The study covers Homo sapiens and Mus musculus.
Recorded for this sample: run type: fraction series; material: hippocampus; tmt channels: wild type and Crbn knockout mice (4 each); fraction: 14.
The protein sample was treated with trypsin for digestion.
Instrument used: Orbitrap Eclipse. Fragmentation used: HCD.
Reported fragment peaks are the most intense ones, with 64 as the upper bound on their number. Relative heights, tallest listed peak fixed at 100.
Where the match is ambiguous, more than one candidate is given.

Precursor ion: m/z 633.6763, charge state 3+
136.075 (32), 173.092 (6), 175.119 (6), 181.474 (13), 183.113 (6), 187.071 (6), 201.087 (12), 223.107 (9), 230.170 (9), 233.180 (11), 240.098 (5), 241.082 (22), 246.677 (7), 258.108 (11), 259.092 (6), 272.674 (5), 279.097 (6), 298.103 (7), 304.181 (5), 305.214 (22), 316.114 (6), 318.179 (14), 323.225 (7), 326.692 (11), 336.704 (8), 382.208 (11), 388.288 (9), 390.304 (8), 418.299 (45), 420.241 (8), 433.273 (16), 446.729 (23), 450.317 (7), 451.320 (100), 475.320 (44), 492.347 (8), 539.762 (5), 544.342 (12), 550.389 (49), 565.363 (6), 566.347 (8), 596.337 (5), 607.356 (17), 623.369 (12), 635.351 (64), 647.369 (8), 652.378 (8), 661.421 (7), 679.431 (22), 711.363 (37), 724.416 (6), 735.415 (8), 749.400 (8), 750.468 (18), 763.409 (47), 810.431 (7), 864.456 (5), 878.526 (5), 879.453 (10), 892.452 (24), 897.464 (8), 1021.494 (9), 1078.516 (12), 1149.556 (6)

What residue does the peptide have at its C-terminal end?
Lysine, written K.

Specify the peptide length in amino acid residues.
12 amino acid residues.

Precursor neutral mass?
1898.007 Da, i.e. (m/z − 1.00728) × 3.

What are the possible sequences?
(+304.21)-LGC(+57.02)QEEGAAEVK(+304.21) - 0.99

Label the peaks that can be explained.
ion	m/z
internal AE-CO	173.092
internal EG	187.071
internal AE	201.087
internal QE-H2O	240.098
internal EE-H2O	241.082
internal QE	258.108
internal EE	259.092
internal EEG-H2O	298.103
intact tag	305.214
internal EEG	316.114
a1	390.304
b1	418.299
y1	451.320
b2	475.320
y2	550.389
a3	607.356
b3	635.351
y3-H2O	661.421
y3	679.431
a4	735.415
y4	750.468
b4	763.409
a5	864.456
y6	878.526
b5	892.452
b6	1021.494
b7	1078.516
b8	1149.556
Probable second peptide in the scan: (+304.21)-QYDVSYDTGDK(+304.21)/3 at m/z 633.66, with y2 566.347, b2 596.337, y3 623.369, b3 711.363, y4 724.416, b4 810.431, b5 897.464